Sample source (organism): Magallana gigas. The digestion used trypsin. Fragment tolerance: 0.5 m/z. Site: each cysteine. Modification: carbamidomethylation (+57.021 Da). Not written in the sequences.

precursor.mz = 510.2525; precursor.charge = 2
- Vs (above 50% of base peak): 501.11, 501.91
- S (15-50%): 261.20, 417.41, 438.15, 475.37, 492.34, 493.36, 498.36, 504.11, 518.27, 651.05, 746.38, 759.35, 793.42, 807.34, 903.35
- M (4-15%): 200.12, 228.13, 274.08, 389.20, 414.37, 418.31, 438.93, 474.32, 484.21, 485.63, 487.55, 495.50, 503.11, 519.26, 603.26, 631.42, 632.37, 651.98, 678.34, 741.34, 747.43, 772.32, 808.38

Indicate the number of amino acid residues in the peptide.
Length: 11 residues.

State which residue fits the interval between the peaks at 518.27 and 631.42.
The gap amounts to 113.15; the matching residue is leucine or isoleucine (L/I) at residue mass 113.08.

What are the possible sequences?
SGEDLTGVGGK 99%

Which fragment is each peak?
y3 (261.20), y6 (518.27), y7 (631.42), y8 (746.38), y9^2+ (438.15), b3 (274.08), b4 (389.20), b6 (603.26), b8 (759.35), b5-H2O (484.21), b8-H2O (741.34), a5 (474.32), parent-H2O^2+ (501.11), y6 isotope (519.26), y8 isotope (747.43)

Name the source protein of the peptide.
Cytochrome b5 reductase 4 (CGI_10022741, K1R3R9), residues 87 to 97 (other genes whose proteins hold it: 2).

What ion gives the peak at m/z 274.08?
m/z 274.08: b3, the first 3 residues (SGE), charge 1+.

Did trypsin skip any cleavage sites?
No.